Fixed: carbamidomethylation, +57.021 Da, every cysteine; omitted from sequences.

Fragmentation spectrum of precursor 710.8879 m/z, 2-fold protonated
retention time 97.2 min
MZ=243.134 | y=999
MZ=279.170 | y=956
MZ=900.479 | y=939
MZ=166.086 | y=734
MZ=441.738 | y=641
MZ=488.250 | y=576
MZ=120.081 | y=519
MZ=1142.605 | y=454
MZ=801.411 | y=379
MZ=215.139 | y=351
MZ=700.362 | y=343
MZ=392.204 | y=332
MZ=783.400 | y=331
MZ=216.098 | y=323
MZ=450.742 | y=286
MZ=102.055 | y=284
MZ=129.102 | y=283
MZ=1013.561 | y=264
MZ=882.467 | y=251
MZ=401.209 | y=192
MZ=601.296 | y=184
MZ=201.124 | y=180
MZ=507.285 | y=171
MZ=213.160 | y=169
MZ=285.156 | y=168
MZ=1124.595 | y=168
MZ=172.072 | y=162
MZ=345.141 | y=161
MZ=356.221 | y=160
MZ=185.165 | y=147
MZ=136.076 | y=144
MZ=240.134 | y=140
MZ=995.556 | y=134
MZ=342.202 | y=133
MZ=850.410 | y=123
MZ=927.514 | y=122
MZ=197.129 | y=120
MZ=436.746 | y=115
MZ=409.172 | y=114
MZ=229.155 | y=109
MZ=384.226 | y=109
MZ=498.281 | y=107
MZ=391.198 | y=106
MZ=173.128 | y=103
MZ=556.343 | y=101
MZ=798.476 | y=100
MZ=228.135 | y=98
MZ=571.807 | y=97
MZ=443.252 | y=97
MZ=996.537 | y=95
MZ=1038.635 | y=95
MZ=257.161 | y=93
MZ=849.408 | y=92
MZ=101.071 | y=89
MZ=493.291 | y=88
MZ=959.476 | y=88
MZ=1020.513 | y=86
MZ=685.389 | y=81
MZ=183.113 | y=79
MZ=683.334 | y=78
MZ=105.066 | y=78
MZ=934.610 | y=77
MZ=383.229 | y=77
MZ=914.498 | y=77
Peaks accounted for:
  166.086 y1 +F
  279.170 y2 +L
  216.098 b2 +SQ
  345.141 b3 +E
  601.296 b5 +KQ
  700.362 b6 +V
  801.411 b7 +T
  401.209 b7++
  900.479 b8 +V
  450.742 b8++
  1013.561 b9 +L
  507.285 b9++
  1142.605 b10 +E
  571.807 b10++
  683.334 b6-NH3
  783.400 b7-H2O
  392.204 b7-H2O++
  882.467 b8-H2O
  441.738 b8-H2O++
  995.556 b9-H2O
  996.537 b9-NH3
  498.281 b9-H2O++
  1124.595 b10-H2O
  173.128 internal VT-CO
  183.113 internal VT-H2O
  185.165 internal VL-CO
  201.124 internal VT
  213.160 internal VL
  215.139 internal LE-CO
  228.135 internal QV
  243.134 internal LE
  257.161 internal KQ
  342.202 internal VLE
  356.221 internal LEL
  443.252 internal TVLE
  101.071 imm. Q
  102.055 imm. E
  120.081 imm. F
Call: SQEKQVTVLELF
Probability: 99%
PTMs: none | Elemental formula: C64H105N15O21 | Mass error: +0.2 ppm | Intensity explained: 76% | Measured neutral mass: 1419.761 Da | Peptide ends: one end was not made by the enzyme | Stretches of unproven order: S1-Q2, K4-Q5

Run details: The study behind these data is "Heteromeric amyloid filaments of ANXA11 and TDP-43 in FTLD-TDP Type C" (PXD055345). Biological source: Homo sapiens. Conditions of this sample: material: prefrontal cortex, sarkosyl-insoluble filament extract; clinical group: FTLD-TDP type C; extract: sarkosyl-insoluble, chymotrypsin digest; fraction: 3. Enzymatic digestion was performed using chymotrypsin. Instrument = Q Exactive Plus; fragmentation = HCD.